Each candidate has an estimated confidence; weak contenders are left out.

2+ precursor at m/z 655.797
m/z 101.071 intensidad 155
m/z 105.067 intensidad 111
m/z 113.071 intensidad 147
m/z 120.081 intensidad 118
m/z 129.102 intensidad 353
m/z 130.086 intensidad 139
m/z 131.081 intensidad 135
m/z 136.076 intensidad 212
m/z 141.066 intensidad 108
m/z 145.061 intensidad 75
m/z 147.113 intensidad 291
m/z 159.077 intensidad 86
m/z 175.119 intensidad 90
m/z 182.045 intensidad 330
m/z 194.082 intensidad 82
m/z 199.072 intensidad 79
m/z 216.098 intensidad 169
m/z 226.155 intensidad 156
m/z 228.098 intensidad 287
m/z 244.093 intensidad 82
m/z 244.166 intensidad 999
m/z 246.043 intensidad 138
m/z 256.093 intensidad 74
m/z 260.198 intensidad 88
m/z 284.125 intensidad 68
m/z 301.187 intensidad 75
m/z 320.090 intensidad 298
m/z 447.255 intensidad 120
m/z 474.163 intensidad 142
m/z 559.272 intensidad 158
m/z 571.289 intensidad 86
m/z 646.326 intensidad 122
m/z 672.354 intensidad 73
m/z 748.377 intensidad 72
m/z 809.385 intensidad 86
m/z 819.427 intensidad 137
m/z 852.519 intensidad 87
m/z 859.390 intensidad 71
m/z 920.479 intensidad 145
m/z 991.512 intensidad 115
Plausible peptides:
1) (cam)-DM(ox)ATFLAEDPK [0.70]
2) D(cam)M(ox)ATFLAEDPK [0.15]
Source protein: DNA dC->dU-editing enzyme APOBEC-3G (APOBEC3G, Q9HC16)
Position in protein: 103-113
Measured neutral mass: 1309.579 Da
Interpreted peaks (top candidate):
147.113 y1
244.166 y2
559.272 y5
672.354 y6
819.427 y7
920.479 y8
991.512 y9
320.090 b2
129.102 y1-H2O
130.086 y1-NH3
226.155 y2-H2O
256.093 b2-CH4SO
474.163 b4-H2O
145.061 a1
120.081 F immonium

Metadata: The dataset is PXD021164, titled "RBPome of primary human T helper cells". organism=Homo sapiens. The sample: material: CD4+ T helper cells (TH0 culture); treatment: UV crosslinking; extract: oligo-dT RNA interactome capture eluate, RNase treated. Proteins were subjected to digestion with trypsin. Spectra from Q Exactive HF, fragmentation method HCD.